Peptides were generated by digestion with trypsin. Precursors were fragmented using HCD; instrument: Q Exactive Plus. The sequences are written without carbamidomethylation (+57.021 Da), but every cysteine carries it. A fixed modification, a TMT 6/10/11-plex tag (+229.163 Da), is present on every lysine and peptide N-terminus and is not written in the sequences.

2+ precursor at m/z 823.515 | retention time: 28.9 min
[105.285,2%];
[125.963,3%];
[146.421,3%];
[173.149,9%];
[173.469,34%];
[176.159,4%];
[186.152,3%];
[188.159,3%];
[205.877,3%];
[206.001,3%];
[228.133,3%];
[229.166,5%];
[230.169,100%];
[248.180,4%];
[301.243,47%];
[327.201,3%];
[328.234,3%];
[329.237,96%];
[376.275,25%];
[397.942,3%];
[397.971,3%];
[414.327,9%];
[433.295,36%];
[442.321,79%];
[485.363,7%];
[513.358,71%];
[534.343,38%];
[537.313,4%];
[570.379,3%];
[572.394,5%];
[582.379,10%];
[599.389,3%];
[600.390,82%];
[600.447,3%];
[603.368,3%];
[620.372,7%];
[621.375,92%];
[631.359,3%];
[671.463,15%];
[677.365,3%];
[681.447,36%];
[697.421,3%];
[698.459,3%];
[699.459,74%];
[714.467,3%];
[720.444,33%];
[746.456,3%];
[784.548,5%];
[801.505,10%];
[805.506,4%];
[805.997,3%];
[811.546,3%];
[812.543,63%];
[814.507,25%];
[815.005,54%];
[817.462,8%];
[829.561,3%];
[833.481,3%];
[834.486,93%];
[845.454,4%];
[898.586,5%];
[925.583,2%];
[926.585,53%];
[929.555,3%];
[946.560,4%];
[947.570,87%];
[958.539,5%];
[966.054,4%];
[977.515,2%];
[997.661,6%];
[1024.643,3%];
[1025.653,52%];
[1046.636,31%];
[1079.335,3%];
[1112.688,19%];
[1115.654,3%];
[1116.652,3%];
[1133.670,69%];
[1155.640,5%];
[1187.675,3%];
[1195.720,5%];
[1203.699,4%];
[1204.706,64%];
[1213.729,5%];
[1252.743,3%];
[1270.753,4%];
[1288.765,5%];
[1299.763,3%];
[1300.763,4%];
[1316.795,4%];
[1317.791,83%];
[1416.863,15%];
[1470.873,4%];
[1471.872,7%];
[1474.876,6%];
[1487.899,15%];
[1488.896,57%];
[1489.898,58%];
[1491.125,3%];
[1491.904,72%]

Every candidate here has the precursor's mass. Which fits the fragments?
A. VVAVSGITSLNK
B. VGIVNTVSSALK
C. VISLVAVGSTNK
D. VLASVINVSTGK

D, that is, VLASVINVSTGK. The counts of b and y ions that match are 4 for A, 4 for B, 8 for C and 22 for D.

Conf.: 99%
Peak labels: intact tag at 230.169, b1 at 329.237, y6 at 834.486, y4 at 621.375, y7 at 947.570, y11 at 1317.791, b4 at 600.390, b2 at 442.321, b5 at 699.459, b3 at 513.358, y9 at 1133.670, y10 at 1204.706, b6 at 812.543, precursor-NH3++ at 815.005, b7 at 926.585, b8 at 1025.653, a1 at 301.243, y3 at 534.343, y2 at 433.295, b5-H2O at 681.447, y5 at 720.444, y8 at 1046.636, precursor-H2O++ at 814.507, y1 at 376.275, b9 at 1112.688, a5 at 671.463, b4-H2O at 582.379, a2 at 414.327, y6-NH3 at 817.462, a3 at 485.363, a8 at 997.661, b10-H2O at 1195.720, a4 at 572.394, a7 at 898.586, b10 at 1213.729, a6 at 784.548, b11 at 1270.753, y11-NH3 at 1300.763, y9-NH3 at 1116.652, y4-H2O at 603.368, y9-H2O at 1115.654, VIN internal at 327.201, y10-NH3 at 1187.675, b11-H2O at 1252.743, y7-H2O at 929.555, IN internal at 228.133